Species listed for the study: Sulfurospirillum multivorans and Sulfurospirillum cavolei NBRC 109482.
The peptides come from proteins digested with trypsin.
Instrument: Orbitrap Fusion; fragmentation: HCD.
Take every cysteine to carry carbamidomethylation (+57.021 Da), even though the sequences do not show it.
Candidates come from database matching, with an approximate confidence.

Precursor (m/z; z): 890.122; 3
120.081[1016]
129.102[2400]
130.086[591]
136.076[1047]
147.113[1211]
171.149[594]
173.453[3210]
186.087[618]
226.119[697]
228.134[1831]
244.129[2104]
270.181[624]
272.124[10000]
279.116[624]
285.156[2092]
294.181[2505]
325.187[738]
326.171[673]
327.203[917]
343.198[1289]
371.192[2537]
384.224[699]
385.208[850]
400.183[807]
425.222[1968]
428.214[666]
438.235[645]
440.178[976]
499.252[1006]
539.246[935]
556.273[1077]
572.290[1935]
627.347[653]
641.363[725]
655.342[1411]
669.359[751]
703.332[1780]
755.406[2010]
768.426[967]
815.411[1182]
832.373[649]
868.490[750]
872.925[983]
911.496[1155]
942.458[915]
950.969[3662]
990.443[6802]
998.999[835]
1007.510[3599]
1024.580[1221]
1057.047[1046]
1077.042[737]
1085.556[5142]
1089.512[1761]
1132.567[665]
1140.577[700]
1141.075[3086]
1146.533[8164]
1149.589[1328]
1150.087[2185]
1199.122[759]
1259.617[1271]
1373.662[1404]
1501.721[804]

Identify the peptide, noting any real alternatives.
1. GDVVQGVLGVDKQNLGVTGEMFMFK (very strong)

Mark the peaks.
120.08 immonium F
129.10 y(1)-H2O
130.09 y(1)-NH3
147.11 y(1)
186.09 int. QG
228.13 int. VQ
244.13 a(3)
270.18 int. GVL
272.12 b(3)
279.12 int. MF
285.16 int. VQG
294.18 y(2)
327.20 int. VVQ
343.20 a(4)
371.19 b(4)
384.22 int. VVQG
385.21 int. LGVD
425.22 y(3)
499.25 b(5)
539.25 b(6)-NH3
556.27 b(6)
572.29 y(4)
627.35 a(7)
655.34 b(7)
703.33 y(5)
768.43 b(8)
815.41 y(14)^2+
832.37 y(6)
872.93 y(15)^2+
942.46 y(17)-NH3^2+
950.97 y(17)^2+
990.44 y(8)
999.00 y(18)-NH3^2+
1007.51 y(18)^2+
1057.05 y(19)^2+
1077.04 y(20)-NH3^2+
1085.56 y(20)^2+
1089.51 y(9)
1140.58 y(21)-H2O^2+
1141.08 y(21)-NH3^2+
1146.53 y(10)
1149.59 y(21)^2+
1150.09 y(21)^2+ 13C
1199.12 y(22)^2+
1259.62 y(11)
1373.66 y(12)
1501.72 y(13)